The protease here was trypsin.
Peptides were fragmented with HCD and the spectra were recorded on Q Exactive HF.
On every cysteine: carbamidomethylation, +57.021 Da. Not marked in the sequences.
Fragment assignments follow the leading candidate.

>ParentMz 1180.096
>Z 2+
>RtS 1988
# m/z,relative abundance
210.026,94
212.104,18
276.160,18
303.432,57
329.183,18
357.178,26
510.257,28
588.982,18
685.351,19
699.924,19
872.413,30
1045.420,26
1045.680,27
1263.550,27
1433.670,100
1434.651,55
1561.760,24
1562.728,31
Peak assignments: y2 +EK = 276.16, y4 +AY = 510.26, y8 = 872.41, y11 +EFD = 1263.55, y13 +GI = 1433.67, y14 +K = 1561.76, b4 = 329.18, b7 +NEL = 685.35, b3-H2O = 212.10, int NEL = 357.18
Candidate: GTAVNELIKGIEFDFSGAAYEK 90%
Modifications: none; Calculated monoisotopic mass: 2358.1743 Da; Backbone bonds with an ion: 8 of 21; Observed mass: 2358.177 Da